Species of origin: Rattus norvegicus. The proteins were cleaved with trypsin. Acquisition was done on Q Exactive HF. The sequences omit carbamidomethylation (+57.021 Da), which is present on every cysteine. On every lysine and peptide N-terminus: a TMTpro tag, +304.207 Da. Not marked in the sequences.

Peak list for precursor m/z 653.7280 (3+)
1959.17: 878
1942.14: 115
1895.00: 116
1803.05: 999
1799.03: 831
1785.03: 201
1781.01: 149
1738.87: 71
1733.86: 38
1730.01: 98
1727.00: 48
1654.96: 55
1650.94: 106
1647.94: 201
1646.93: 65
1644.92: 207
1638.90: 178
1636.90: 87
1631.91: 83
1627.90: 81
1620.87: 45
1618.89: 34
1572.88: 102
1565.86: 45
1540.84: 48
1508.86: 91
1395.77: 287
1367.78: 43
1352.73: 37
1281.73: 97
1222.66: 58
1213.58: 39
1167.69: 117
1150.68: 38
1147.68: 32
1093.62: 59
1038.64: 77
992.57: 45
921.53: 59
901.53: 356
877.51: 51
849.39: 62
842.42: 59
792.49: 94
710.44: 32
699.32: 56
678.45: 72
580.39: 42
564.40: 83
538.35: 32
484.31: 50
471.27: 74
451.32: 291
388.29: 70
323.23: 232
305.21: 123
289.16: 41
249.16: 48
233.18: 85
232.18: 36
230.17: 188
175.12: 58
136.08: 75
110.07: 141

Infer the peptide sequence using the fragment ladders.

The precursor ion (m/z 653.7280, charge 3+) has a neutral mass of 1958.162 Da.

y ions read from the C-terminal end; the starting point is water plus a proton (19.018):
y1 451.32: +432.30 = K(+304.21)
y2 564.40: +113.08 = L/I
y3 678.45: +114.05 = N
y4 792.49: +114.04 = N
y5 921.53: +129.04 = E
y6 992.57: +71.04 = A
y7 1093.62: +101.05 = T
y8 1222.66: +129.04 = E
The gap from the last y ion to the whole peptide (MH+) is 736.51, which corresponds to K(+304.21) with the terminal +304.21

Reading from the N-terminal end, the b series starts at a proton (1.007):
b? 1038.64: +1037.63 = an open gap
b? 1167.69: +129.05 = E
b? 1281.73: +114.04 = N
b? 1395.77: +114.04 = N
b? 1508.86: +113.09 = L/I
Beyond the last b ion, up to the whole peptide (MH+, less water): 432.30 = K(+304.21)

matched_peptide = KETAENNLK; calculated_mass = 1958.162 Da. The steps do not tell L from I, so the letters chosen there are not shown by the ladders.

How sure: 99%
Assigned peaks: prec 1959.17 | y1 451.32 | b7 1395.77 | intact tag 305.21 | b5 1167.69 | b6 1281.73 | y4 792.49 | b8 1508.86 | y2 564.40 | b4 1038.64 | y3 678.45 | y7 1093.62 | y5 921.53 | y8 1222.66 | b3++ 484.31 | y6 992.57 | a7 1367.78